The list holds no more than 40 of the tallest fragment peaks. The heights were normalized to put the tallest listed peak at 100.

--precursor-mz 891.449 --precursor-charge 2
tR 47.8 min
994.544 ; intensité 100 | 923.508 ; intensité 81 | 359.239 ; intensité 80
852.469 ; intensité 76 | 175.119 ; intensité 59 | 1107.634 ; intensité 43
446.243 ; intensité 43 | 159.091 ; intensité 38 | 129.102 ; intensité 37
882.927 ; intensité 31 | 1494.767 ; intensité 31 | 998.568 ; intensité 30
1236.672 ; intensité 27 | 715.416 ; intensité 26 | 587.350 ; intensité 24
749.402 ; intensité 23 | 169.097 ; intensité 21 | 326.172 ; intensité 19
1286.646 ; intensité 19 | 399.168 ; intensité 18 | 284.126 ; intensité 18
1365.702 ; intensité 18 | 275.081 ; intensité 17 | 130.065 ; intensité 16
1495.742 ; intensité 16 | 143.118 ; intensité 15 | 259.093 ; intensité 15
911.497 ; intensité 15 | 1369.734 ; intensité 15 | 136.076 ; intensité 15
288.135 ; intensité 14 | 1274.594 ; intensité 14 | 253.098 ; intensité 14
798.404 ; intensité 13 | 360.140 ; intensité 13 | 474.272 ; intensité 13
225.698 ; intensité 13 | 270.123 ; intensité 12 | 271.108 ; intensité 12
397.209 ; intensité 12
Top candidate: WTEEELAAHQLDALR (almost certain)
Mods: none | Theoretical neutral mass: 1780.8744 Da | Intensity explained: 66% | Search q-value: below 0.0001 | Neutral mass: 1780.883 Da | Order not fixed by the main ion series: A13-L14
What each peak is:
159.091: imm. W
175.119: y1
259.093: int(EE)
270.123: b2-H2O
288.135: b2
359.239: y3
360.140: int(TEE)
399.168: b3-H2O
474.272: y4
587.350: y5
715.416: y6
798.404: y14²⁺
852.469: y7
882.927: precursor-NH3²⁺
923.508: y8
994.544: y9
1107.634: y10
1236.672: y11
1365.702: y12
1494.767: y13

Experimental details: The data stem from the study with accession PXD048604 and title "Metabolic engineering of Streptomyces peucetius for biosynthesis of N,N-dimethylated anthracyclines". Species: Streptomyces peucetius subsp. caesius. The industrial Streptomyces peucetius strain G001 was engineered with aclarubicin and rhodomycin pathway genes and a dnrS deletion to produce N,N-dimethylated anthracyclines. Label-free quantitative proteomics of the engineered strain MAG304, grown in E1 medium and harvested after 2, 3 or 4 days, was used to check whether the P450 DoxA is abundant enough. Proteins were proteolysed with trypsin. Run on Q Exactive HF, fragmented with HCD.